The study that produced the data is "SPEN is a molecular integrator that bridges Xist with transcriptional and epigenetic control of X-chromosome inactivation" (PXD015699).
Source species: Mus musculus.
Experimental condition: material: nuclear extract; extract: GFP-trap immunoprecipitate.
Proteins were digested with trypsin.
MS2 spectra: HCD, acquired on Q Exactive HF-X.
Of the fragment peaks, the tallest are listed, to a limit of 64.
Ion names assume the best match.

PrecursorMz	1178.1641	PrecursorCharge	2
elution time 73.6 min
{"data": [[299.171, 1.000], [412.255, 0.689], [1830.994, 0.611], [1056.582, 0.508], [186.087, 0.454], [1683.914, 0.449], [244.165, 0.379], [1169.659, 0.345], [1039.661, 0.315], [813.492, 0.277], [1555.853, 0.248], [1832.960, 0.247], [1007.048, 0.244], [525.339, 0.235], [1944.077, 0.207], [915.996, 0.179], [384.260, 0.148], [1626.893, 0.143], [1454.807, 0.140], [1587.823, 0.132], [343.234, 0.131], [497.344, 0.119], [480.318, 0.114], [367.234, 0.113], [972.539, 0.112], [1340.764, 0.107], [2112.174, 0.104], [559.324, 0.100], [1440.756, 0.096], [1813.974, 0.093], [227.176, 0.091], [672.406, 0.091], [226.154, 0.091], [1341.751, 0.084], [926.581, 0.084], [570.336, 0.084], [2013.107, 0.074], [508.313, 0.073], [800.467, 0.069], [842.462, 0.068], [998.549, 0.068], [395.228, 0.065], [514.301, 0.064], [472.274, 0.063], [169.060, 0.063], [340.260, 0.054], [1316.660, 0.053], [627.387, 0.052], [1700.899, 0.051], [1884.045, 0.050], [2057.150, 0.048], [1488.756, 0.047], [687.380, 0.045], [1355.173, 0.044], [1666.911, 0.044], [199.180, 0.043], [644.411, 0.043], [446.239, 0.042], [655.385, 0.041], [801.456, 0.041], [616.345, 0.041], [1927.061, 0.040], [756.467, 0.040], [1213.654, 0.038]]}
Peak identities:
299.171  b3
412.255  b4
1830.994  y16
1056.582  b19^2+
186.087  b2
1683.914  y15
244.165  y2
1039.661  y9
813.492  y7
1555.853  y13
1007.048  b18^2+
525.339  b5
1944.077  y17
915.996  y16^2+
384.260  a4
1626.893  y14
1454.807  y12
343.234  y3
497.344  a5
972.539  y17^2+
1340.764  y11
2112.174  b19
227.176  internal LL
672.406  b6
226.154  y2-H2O
926.581  y8
508.313  b5-NH3
800.467  b8
842.462  y15^2+
395.228  b4-NH3
472.274  y4
169.060  b2-NH3
340.260  internal LLI
1316.660  b12
1884.045  b17
2057.150  y18
199.180  internal LL-CO
644.411  a6
655.385  b6-NH3
756.467  y6
Rank 1: GQLLIFGATNWDLIGRKEVPK (99%)
Modified residues: none
Formula: C109H175N29O29
Explained intensity: 79%
Neutral mass: 2354.314 Da
Order not shown by the fragments: G1-Q2, W11-D12, R16-K17, P20-K21